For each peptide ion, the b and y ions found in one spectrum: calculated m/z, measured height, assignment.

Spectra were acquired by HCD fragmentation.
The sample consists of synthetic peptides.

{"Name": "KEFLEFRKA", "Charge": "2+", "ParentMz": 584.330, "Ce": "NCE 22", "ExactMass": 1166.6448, "peaks": [[1039.557, 80, "y8"], [950.509, 13, "b7"], [910.515, 100, "y7"], [763.446, 17, "y6"], [650.362, 33, "y5"], [647.340, 21, "b5"], [539.806, 71, "b8²⁺"], [521.319, 48, "y4"], [520.282, 77, "y8²⁺"], [455.761, 14, "y7²⁺"], [405.213, 10, "b3"], [258.145, 20, "b2"]]}

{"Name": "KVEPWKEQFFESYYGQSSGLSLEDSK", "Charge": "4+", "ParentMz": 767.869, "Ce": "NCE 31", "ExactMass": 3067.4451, "peaks": [[1370.643, 6, "y13"], [1207.580, 8, "y12"], [1139.526, 7, "b19²⁺"], [1025.542, 14, "b8"], [1023.983, 7, "b16²⁺"], [1022.500, 64, "y10"], [959.954, 9, "b15²⁺"], [935.468, 59, "y9"], [931.443, 18, "b14²⁺"], [849.912, 43, "b13²⁺"], [848.436, 97, "y8"], [791.415, 26, "y7"], [724.864, 15, "b11²⁺"], [712.002, 6, "b17³⁺"], [678.330, 100, "y6"], [660.343, 15, "b10²⁺"], [640.345, 17, "b5"], [621.298, 4, "b14³⁺"], [591.298, 38, "y5"], [513.274, 6, "b8²⁺"], [478.214, 33, "y4"], [357.213, 64, "b3"], [349.172, 35, "y3"], [234.145, 45, "y2"], [228.171, 9, "b2"], [147.113, 23, "y1"]]}

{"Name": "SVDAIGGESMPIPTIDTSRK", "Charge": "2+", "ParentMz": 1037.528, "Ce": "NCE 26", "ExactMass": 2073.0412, "peaks": [[1588.800, 28, "y15"], [1583.762, 3, "b16"], [1531.778, 7, "y14"], [1474.757, 6, "y13"], [1345.714, 23, "y12"], [1258.682, 18, "y11"], [1157.551, 16, "b12"], [1127.642, 96, "y10"], [964.475, 2, "b19²⁺"], [947.414, 17, "b10"], [944.478, 23, "y18²⁺"], [917.505, 100, "y8"], [886.964, 47, "y17²⁺"], [851.446, 16, "y16²⁺"], [820.452, 2, "y7"], [816.373, 11, "b9"], [794.904, 32, "y15²⁺"], [766.393, 6, "y14²⁺"], [729.341, 15, "b8"], [719.405, 3, "y6"], [606.321, 21, "y5"], [600.299, 3, "b7"], [491.294, 21, "y4"], [486.256, 15, "b5"], [390.246, 2, "y3"], [373.172, 43, "b4"], [302.135, 12, "b3"]]}

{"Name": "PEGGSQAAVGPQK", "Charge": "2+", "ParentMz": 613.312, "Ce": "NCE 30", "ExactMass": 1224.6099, "peaks": [[1128.564, 34, "y12"], [1079.512, 4, "b12"], [999.522, 100, "y11"], [942.500, 13, "y10"], [885.479, 10, "y9"], [854.400, 6, "b10"], [798.447, 8, "y8"], [797.379, 19, "b9"], [698.310, 13, "b8"], [670.388, 25, "y7"], [627.273, 8, "b7"], [599.351, 20, "y6"], [556.236, 8, "b6"], [528.314, 27, "y5"], [429.246, 76, "y4"], [428.178, 6, "b5"], [372.224, 22, "y3"], [341.146, 10, "b4"], [284.124, 17, "b3"], [275.171, 5, "y2"], [227.103, 74, "b2"], [147.113, 13, "y1"]]}

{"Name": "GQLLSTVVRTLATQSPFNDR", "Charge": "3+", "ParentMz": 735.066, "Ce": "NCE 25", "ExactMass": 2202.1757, "peaks": [[1239.742, 3, "b12"], [1035.485, 15, "y9"], [1009.555, 37, "y18²⁺"], [953.013, 57, "y17²⁺"], [896.471, 100, "y16²⁺"], [863.401, 8, "y7"], [852.955, 20, "y15²⁺"], [802.431, 16, "y14²⁺"], [778.444, 6, "b15²⁺"], [752.897, 19, "y13²⁺"], [703.363, 11, "y12²⁺"], [648.310, 27, "y5"], [620.375, 5, "b12²⁺"], [584.856, 5, "b11²⁺"], [528.314, 5, "b10²⁺"], [518.246, 2, "y9²⁺"], [499.287, 5, "b5"], [482.728, 2, "y8²⁺"], [432.204, 2, "y7²⁺"], [412.255, 15, "b4"], [368.175, 2, "y6²⁺"], [324.659, 5, "y5²⁺"], [299.171, 52, "b3"], [186.087, 53, "b2"], [175.119, 5, "y1"]]}

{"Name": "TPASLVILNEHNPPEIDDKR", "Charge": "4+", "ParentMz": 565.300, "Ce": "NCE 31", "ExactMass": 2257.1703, "peaks": [[1083.543, 13, "y9"], [995.024, 15, "y17²⁺"], [969.500, 51, "y8"], [951.508, 17, "y16²⁺"], [894.966, 52, "y15²⁺"], [872.447, 24, "y7"], [845.431, 67, "y14²⁺"], [788.889, 100, "y13²⁺"], [775.394, 22, "y6"], [742.399, 19, "b14²⁺"], [732.347, 57, "y12²⁺"], [687.364, 35, "y18³⁺"], [682.413, 26, "b7"], [646.352, 49, "y5"], [645.346, 62, "b12²⁺"], [610.805, 30, "y10²⁺"], [588.325, 16, "b11²⁺"], [569.329, 89, "b6"], [563.957, 13, "y14³⁺"], [533.268, 61, "y4"], [526.262, 17, "y13³⁺"], [485.254, 38, "y8²⁺"], [470.261, 50, "b5"], [436.727, 12, "y7²⁺"], [418.241, 15, "y3"], [357.177, 23, "b4"], [323.680, 24, "y5²⁺"], [303.214, 87, "y2"], [270.145, 22, "b3"], [209.624, 14, "y3²⁺"], [199.108, 54, "b2"], [175.119, 41, "y1"]]}

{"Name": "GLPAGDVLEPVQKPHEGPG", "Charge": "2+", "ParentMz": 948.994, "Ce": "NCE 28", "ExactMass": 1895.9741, "peaks": [[1558.786, 5, "y15"], [1386.738, 11, "y13"], [1287.669, 28, "y12"], [1174.585, 25, "y11"], [1045.542, 94, "y10"], [949.499, 90, "b10"], [863.942, 100, "y17²⁺"], [862.952, 6, "b17²⁺"], [852.446, 13, "b9"], [849.421, 5, "y8"], [834.441, 9, "b16²⁺"], [723.404, 7, "b8"], [721.363, 11, "y7"], [610.320, 12, "b7"], [593.268, 35, "y6"], [396.224, 5, "b5"], [268.166, 4, "b3"], [173.092, 4, "y2"]]}